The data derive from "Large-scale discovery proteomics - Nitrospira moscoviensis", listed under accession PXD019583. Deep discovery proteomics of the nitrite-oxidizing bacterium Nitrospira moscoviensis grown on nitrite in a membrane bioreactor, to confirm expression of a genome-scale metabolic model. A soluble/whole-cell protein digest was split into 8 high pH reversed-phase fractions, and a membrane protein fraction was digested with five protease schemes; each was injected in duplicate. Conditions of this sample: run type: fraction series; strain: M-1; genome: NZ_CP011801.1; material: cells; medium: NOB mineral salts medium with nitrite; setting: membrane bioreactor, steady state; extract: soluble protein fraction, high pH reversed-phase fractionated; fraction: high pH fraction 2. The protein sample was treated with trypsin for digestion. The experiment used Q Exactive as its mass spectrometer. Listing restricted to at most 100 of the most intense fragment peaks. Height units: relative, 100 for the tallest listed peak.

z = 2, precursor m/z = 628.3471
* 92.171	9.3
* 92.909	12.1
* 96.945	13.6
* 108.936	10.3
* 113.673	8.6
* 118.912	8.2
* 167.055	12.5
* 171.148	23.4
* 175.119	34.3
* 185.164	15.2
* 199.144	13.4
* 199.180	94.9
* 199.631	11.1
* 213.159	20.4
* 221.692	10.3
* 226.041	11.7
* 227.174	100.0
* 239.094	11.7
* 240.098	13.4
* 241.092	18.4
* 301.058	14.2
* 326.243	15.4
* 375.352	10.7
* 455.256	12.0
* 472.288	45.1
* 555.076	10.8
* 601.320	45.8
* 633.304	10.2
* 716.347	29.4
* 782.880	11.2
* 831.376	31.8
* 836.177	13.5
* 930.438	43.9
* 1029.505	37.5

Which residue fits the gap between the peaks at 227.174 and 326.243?
Peak-to-peak difference 99.069; matches valine (V), residue mass 99.068.

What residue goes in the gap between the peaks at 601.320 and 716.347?
The gap amounts to 115.027; the matching residue is aspartate (D) at residue mass 115.027.

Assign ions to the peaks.
- 175.119: y(1)
- 472.288: y(4)
- 601.320: y(5)
- 716.347: y(6)
- 831.376: y(7)
- 930.438: y(8)
- 1029.505: y(9)
- 227.174: b(2)
- 326.243: b(3)
- 455.256: y(4)-NH3
- 199.180: a(2)
- 171.148: VV-CO internal
- 185.164: LV-CO internal
- 199.144: VV internal
- 213.159: LV internal

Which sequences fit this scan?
{"ILVVDDEPSIR": "99%"}

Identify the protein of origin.
Putative transcriptional regulator ycf27 (NITMOv2_0301, A0A0K2G794), residues 4 to 14.

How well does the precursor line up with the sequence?
From the calculated m/z, 628.3483, an error of -1.8 ppm follows.